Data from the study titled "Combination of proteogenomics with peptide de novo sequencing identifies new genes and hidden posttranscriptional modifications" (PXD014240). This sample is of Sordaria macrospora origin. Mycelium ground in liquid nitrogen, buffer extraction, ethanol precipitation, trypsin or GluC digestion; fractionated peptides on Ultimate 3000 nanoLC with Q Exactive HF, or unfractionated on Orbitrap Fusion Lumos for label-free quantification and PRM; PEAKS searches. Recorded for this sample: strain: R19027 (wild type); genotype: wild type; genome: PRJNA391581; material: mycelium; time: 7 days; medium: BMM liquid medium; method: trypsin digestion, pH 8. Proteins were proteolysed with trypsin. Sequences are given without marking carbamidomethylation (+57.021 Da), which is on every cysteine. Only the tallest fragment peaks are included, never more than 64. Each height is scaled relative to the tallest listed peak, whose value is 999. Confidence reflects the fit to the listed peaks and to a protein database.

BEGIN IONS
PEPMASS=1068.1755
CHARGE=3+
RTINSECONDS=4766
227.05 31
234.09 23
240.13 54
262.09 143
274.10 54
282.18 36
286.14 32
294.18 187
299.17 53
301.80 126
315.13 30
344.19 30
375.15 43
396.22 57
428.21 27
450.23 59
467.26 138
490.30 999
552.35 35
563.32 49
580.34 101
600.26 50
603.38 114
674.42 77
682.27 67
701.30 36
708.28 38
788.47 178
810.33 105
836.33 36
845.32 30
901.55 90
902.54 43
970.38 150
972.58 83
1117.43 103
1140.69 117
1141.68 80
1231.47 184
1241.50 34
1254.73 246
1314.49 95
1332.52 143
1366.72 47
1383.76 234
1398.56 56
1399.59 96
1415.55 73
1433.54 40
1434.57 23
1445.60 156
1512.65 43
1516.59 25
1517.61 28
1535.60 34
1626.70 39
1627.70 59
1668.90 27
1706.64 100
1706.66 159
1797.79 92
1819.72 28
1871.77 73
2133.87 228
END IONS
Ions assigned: y2+ +FK at 294.18 | y4+ +PV at 490.30 | y5+ +L at 603.38 | y6+ +A at 674.42 | y7+ +N at 788.47 | y8+ +L at 901.55 | y9+ +A at 972.58 | y11+ +AP at 1140.69 | y12+ +N at 1254.73 | y13+ +E at 1383.76 | y16+ +GDI at 1668.90 | b2+ +TC at 262.09 | b5+ +PWH at 682.27 | b7+ +GA at 810.33 | b9+ +CF at 1117.43 | b10+ +N at 1231.47 | b11+ +T at 1332.52 | b15+ at 1706.66 | b16+ +I at 1819.72 | b19+ +ENA at 2133.87 | y13-NH3+ at 1366.72 | b12-H2O+ at 1415.55 | b12-H2O++ at 708.28 | b13-H2O+ at 1516.59 | b13-NH3+ at 1517.61 | b15-NH3++ at 845.32 | a2+ at 234.09 | int. APA at 240.13 | int. TGD at 274.10 | int. PAL at 282.18 | int. GDI at 286.14 | int. ALN at 299.17 | int. ENA at 315.13 | int. PVF at 344.19 | int. TTGD at 375.15 | int. PALN at 396.22 | int. IENA at 428.21 | int. PALNA at 467.26 | int. PALNAL at 580.34
Proposed sequence: TCPWHGACFNTTTGDIENAPALNALPVFK
Conf.: firm
Chemical formula: C142H212N38O43S2; Calculated monoisotopic mass: 3201.5012 Da; Precursor error: +1.1 ppm; Intensity explained: 73%; Bonds covered: 19 of 28; Taxon: Sordaria macrospora; Observed mass: 3201.505 Da; Residues whose order the peaks leave open: T1-C2, P3-H5, G6-A7, C8-F9, G14-D15, P26-V27, F28-K29